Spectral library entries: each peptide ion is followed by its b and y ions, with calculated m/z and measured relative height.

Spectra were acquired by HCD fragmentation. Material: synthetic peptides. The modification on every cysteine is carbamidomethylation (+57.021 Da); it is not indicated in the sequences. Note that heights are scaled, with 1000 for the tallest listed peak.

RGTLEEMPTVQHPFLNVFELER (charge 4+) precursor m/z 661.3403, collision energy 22
175.119	18 (y1)
279.156	26 (b5(2+))
304.162	12 (y2)
315.178	15 (b3)
343.677	92 (b6(2+))
347.182	108 (y5(2+))
396.716	22 (y6(2+))
409.197	53 (b7(2+))
417.246	73 (y3)
428.262	59 (b4)
508.247	12 (b9(2+))
543.291	10 (y13(3+))
546.288	167 (y4)
557.304	121 (b5)
609.325	791 (y15(3+))
617.645	30 (b16(3+))
632.340	49 (y10(2+))
650.668	37 (b17(3+))
653.005	74 (y16(3+))
686.347	908 (b6)
690.340	20 (b12(2+))
693.357	295 (y5)
700.870	11 (y11(2+))
764.899	33 (y12(2+))
792.425	30 (y6)
812.401	14 (b14(2+))
814.433	44 (y13(2+))
817.387	449 (b7)
864.957	95 (y14(2+))
868.943	55 (b15(2+))
906.468	38 (y7)
913.483	1000 (y15(2+))
925.965	238 (b16(2+))
975.499	136 (b17(2+))
979.004	22 (y16(2+))
1049.033	18 (b18(2+))
1263.673	13 (y10)

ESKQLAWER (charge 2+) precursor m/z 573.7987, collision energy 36
175.119	345 (y1)
217.082	15 (b2)
237.121	15 (b4(2+))
304.162	111 (y2)
345.177	21 (b3)
465.761	81 (y7(2+))
490.241	310 (y3)
509.277	33 (y8(2+))
561.278	783 (y4)
586.320	13 (b5)
674.362	1000 (y5)
802.421	909 (y6)
930.516	98 (y7)
1017.548	17 (y8)

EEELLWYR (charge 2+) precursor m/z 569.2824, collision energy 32
175.119	189 (y1)
259.092	141 (b2)
319.176	19 (y4(2+))
338.182	384 (y2)
375.719	2 (y5(2+))
388.135	96 (b3)
501.219	21 (b4)
524.262	1000 (y3)
614.303	2 (b5)
637.346	804 (y4)
750.430	339 (y5)
800.383	3 (b6)
879.472	349 (y6)
1008.515	28 (y7)

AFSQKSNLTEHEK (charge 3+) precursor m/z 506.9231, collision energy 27
147.113	16 (y1)
207.111	7 (y3(2+))
219.113	130 (b2)
276.155	22 (y2)
306.145	12 (b3)
322.156	14 (y5(2+))
378.698	9 (y6(2+))
382.190	5 (b7(2+))
413.214	29 (y3)
438.732	5 (b8(2+))
479.235	4 (y8(2+))
542.257	35 (y4)
543.283	81 (y9(2+))
562.298	4 (b5)
607.312	41 (y10(2+))
643.305	117 (y5)
650.828	1000 (y11(2+))
686.828	7 (b12(2+))
724.362	124 (y12(2+))
756.389	22 (y6)
763.373	30 (b7)
870.432	14 (y7)
876.457	5 (b8)
957.464	55 (y8)
1085.559	32 (y9)

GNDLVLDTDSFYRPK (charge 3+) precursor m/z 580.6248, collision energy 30
147.113	44 (y1)
172.072	271 (b2)
244.166	138 (y2)
287.099	513 (b3)
355.703	13 (y5(2+))
399.219	47 (y6(2+))
400.183	76 (b4)
400.267	78 (y3)
456.732	30 (y7(2+))
499.251	39 (b5)
507.256	231 (y8(2+))
563.330	178 (y4)
564.770	284 (y9(2+))
621.312	1000 (y10(2+))
670.846	827 (y11(2+))
710.398	123 (y5)
727.388	239 (y12(2+))
784.901	270 (y13(2+))
797.430	237 (y6)
912.457	153 (y7)
1013.505	154 (y8)
1128.532	272 (y9)
1241.616	138 (y10)
1340.684	10 (y11)

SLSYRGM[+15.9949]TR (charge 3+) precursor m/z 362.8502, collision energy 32
175.119	1000 (y1)
201.123	267 (b2)
276.167	169 (y2)
400.198	113 (y6(2+))
443.714	859 (y7(2+))
480.223	144 (y4)
500.256	110 (y8(2+))

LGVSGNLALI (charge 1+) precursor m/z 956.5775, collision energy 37
132.102	58 (y1)
171.113	421 (b2)
245.186	280 (y2)
270.181	399 (b3)
357.213	298 (b4)
414.235	211 (b5)
528.278	1000 (b6)
641.362	501 (b7)
712.399	235 (b8)

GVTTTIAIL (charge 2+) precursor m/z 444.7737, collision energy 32
132.102	1000 (y1)
157.097	28 (b2)
245.186	203 (y2)
644.361	161 (b7)
757.445	119 (b8)

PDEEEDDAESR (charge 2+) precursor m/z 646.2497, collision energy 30
175.119	105 (y1)
213.087	728 (b2)
262.151	349 (y2)
342.130	434 (b3)
391.194	74 (y3)
462.231	264 (y4)
471.172	272 (b4)
577.258	258 (y5)
600.215	170 (b5)
692.285	484 (y6)
821.327	530 (y7)
950.370	569 (y8)
1030.348	91 (b9)
1079.412	731 (y9)
1194.439	1000 (y10)

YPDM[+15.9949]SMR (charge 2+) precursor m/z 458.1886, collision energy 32
175.119	80 (y1)
261.123	34 (b2)
306.159	29 (y2)
376.657	1000 (y6(2+))
393.191	88 (y3)
540.227	154 (y4)
655.254	392 (y5)
752.307	293 (y6)

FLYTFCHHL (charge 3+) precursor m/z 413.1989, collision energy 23
132.102	154 (y1)
136.078	249 (imm(Y))
261.160	146 (b2)
269.161	64 (y2)
357.163	85 (y5(2+))
406.220	71 (y3)
407.687	249 (y6(2+))
489.219	1000 (y7(2+))
545.761	297 (y8(2+))
566.250	149 (y4)
713.319	332 (y5)
814.366	294 (y6)
977.430	26 (y7)

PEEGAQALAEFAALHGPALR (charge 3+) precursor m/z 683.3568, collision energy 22
175.119	120 (y1)
227.103	644 (b2)
325.690	180 (y6(2+))
356.145	282 (b3)
382.232	66 (y7(2+))
453.269	53 (y9(2+))
484.204	114 (b5)
513.314	408 (y5)
526.804	137 (y10(2+))
591.325	98 (y11(2+))
626.844	199 (y12(2+))
650.373	263 (y6)
718.904	289 (y14(2+))
763.457	93 (y7)
768.378	352 (b15(2+))
782.933	278 (y15(2+))
796.889	125 (b16(2+))
818.452	81 (y16(2+))
846.963	402 (y17(2+))
911.484	1000 (y18(2+))
976.005	202 (y19(2+))

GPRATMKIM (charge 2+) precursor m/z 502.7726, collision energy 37
150.058	215 (y1)
155.081	27 (b2)
263.142	130 (y2)
311.183	68 (b3)
382.220	34 (b4)
391.237	39 (y3)
428.247	377 (b8(2+))
483.267	119 (b5)
614.308	666 (b6)
742.403	1000 (b7)